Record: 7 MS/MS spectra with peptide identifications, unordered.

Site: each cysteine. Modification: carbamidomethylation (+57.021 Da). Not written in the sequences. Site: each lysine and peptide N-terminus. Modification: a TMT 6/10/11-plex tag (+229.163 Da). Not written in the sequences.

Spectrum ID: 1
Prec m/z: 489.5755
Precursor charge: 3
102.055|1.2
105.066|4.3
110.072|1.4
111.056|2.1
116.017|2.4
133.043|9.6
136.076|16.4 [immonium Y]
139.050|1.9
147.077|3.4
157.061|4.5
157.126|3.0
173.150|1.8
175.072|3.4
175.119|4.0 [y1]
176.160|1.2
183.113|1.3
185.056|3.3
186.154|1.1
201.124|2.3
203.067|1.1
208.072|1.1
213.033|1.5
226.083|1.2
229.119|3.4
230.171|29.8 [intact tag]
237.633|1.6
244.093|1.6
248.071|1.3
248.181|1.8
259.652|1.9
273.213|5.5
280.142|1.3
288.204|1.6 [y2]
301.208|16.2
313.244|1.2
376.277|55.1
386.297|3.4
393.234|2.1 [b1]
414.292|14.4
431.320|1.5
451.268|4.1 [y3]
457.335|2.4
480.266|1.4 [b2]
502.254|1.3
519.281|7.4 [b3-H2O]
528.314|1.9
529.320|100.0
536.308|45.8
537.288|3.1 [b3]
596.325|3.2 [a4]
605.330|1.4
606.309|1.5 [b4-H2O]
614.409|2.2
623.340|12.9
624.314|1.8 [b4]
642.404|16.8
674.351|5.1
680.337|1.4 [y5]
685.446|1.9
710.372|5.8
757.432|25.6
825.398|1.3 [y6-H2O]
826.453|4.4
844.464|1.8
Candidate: YSGSYNDYLR (highly likely)
Mods: only the fixed ones; Elemental formula: C63[13C]4H96N15[15N]O21; Calculated monoisotopic mass: 1465.7040 Da; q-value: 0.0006; Source protein: RNA-binding protein 14 (RBM14, Q96PK6); Stretches of unproven order: N6-D7

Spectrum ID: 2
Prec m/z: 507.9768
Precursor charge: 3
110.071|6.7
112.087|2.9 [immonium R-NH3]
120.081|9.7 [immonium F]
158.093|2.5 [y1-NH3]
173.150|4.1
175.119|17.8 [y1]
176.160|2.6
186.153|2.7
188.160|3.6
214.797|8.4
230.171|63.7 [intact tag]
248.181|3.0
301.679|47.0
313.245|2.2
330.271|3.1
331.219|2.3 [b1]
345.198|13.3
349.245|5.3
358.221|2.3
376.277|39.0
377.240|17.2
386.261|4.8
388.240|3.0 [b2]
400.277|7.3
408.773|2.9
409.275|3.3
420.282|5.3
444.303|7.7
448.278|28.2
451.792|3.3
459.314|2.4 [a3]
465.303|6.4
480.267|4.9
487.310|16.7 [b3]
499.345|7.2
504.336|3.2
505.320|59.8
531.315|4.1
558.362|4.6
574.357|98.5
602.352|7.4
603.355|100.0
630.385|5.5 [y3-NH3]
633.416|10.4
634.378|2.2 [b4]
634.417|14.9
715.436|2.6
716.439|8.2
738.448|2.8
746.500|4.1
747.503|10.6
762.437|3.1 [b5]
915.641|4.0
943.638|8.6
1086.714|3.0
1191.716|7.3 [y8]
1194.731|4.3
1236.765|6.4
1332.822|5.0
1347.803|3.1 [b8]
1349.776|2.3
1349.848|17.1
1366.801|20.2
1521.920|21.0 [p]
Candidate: TGVFQLKDR (highly likely)
Mods: only the fixed ones; Elemental formula: C63[13C]8H118N16[15N]2O18; Calculated monoisotopic mass: 1520.9081 Da; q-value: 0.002; Source protein: Leucine-rich repeat-containing protein 57 (LRRC57, Q8N9N7); Stretches of unproven order: L6-D8

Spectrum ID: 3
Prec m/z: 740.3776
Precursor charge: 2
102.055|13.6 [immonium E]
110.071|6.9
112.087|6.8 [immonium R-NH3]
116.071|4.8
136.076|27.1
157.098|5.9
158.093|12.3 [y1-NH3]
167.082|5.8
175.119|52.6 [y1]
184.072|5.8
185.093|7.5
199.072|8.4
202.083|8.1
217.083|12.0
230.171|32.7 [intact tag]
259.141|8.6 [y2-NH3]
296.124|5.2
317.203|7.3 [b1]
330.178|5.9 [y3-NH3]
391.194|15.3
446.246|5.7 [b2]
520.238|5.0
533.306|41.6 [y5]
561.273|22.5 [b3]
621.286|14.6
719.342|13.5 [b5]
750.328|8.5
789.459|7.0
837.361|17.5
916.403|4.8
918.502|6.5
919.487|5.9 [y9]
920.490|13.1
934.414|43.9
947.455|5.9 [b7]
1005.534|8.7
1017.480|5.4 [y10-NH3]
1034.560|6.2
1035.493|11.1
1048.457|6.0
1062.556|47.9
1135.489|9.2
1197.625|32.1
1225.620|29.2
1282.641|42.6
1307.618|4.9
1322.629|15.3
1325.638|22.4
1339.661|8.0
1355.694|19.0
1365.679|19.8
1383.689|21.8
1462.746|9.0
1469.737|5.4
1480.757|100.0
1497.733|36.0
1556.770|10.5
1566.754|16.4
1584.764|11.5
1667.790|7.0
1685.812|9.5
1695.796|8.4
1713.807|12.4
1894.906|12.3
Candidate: SEDTGLDSVATR (almost certain)
Mods: only the fixed ones; Elemental formula: C57[13C]4H103N16[15N]O25; Calculated monoisotopic mass: 1478.7416 Da; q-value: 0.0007; Source protein: Ubiquitin carboxyl-terminal hydrolase 19 (USP19, O94966); Stretches of unproven order: T4-G5, L6-D7, S8-T11

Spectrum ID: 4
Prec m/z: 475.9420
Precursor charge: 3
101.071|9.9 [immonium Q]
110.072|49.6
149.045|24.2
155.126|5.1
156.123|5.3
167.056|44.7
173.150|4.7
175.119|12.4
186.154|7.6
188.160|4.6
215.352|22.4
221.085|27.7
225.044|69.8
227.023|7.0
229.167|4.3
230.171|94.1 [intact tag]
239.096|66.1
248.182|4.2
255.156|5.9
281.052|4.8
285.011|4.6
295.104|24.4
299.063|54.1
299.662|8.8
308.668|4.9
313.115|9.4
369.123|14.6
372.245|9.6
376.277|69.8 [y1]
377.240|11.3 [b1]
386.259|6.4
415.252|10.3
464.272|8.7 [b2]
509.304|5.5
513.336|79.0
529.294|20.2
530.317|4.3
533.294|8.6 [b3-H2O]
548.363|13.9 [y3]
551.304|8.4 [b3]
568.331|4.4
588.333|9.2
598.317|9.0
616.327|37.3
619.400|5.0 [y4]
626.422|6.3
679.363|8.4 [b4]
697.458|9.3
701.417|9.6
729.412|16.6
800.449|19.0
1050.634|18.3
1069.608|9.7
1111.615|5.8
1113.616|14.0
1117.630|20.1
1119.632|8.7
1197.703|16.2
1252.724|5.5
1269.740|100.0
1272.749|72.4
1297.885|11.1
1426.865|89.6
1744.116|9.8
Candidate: FSSQQAATK (highly likely)
Mods: only the fixed ones; Elemental formula: C57[13C]8H106N14[15N]2O19; Calculated monoisotopic mass: 1424.8029 Da; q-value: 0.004; Source protein: PC4 and SFRS1-interacting protein (PSIP1, O75475); Stretches of unproven order: A7-T8

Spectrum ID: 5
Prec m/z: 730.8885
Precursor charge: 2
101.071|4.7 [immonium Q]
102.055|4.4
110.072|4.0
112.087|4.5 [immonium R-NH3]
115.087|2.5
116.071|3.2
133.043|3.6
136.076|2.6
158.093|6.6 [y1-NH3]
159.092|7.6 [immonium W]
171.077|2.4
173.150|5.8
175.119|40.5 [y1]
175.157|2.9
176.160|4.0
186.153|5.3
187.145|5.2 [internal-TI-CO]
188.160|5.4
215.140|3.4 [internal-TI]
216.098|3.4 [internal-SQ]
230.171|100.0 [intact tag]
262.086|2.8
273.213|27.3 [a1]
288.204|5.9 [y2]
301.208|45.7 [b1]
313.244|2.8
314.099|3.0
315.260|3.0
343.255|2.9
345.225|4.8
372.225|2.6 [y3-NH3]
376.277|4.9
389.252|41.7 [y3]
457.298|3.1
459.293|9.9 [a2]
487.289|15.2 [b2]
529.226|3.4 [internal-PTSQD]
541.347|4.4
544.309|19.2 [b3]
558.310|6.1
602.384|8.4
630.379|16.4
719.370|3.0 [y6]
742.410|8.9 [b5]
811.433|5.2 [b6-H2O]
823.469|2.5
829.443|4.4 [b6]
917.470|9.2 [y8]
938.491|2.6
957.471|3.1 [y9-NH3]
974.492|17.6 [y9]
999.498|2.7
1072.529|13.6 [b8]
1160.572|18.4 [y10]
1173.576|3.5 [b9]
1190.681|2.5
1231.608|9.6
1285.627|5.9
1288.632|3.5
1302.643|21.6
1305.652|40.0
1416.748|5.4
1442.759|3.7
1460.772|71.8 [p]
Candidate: AWGPTSQDTIR (almost certain)
Mods: only the fixed ones; Elemental formula: C61[13C]4H102N17[15N]O20; Calculated monoisotopic mass: 1459.7622 Da; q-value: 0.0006; Source protein: UBX domain-containing protein 6 (UBXN6, Q9BZV1); Stretches of unproven order: P4-T5, Q7-D8

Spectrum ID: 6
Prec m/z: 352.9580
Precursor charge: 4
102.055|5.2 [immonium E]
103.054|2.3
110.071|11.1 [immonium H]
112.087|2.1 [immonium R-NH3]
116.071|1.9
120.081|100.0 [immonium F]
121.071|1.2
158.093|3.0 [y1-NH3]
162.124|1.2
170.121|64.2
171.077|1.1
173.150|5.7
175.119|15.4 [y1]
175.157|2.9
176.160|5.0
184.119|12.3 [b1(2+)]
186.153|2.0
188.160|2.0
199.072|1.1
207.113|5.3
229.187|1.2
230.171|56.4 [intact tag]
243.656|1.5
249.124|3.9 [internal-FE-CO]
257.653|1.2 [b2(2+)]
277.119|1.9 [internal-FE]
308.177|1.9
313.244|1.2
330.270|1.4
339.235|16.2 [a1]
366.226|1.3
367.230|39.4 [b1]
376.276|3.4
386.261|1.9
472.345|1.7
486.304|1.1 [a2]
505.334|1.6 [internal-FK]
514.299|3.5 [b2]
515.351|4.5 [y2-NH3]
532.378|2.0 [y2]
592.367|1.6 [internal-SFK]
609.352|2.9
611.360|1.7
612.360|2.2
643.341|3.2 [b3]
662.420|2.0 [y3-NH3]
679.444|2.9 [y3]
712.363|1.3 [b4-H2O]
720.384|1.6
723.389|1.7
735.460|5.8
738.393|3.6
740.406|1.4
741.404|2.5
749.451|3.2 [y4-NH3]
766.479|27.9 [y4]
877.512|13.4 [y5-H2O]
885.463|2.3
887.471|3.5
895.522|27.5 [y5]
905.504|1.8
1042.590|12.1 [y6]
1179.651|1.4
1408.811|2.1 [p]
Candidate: HFESFKR (almost certain)
Mods: only the fixed ones; Elemental formula: C60[13C]8H103N15[15N]2O15; Calculated monoisotopic mass: 1407.8029 Da; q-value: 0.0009; Source protein: TGF-beta receptor type-1 (TGFBR1, P36897); Stretches of unproven order: none

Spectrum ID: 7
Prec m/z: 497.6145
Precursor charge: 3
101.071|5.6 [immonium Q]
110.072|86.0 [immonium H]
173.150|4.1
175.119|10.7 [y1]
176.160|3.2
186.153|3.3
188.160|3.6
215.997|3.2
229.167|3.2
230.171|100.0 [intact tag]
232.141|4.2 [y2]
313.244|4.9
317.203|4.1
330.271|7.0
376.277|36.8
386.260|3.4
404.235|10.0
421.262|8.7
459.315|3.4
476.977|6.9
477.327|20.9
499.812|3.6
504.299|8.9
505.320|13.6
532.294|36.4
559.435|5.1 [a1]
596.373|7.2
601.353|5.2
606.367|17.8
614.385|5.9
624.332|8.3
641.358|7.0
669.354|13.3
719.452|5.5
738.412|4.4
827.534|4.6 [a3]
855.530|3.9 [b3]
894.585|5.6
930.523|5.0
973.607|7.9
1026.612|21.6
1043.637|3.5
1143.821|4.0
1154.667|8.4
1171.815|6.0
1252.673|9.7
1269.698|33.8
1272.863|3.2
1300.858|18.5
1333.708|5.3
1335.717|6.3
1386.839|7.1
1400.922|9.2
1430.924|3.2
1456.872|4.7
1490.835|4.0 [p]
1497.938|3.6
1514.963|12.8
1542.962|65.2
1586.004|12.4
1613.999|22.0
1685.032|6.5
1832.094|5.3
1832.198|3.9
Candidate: KMHFQEGR (highly likely)
Mods: only the fixed ones; Elemental formula: C60[13C]8H109N17[15N]2O16S; Calculated monoisotopic mass: 1489.8229 Da; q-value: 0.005; Source protein: Cdc42-interacting protein 4 (TRIP10, Q15642); Stretches of unproven order: K1-H3, F4-E6

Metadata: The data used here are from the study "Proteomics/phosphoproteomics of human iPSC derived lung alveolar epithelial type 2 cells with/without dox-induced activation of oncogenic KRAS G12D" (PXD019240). The sample derives from Homo sapiens. enzyme=trypsin. For these measurements the instrument was Q Exactive HF-X. The software merged each recognised isotope cluster into one peak at charge 1.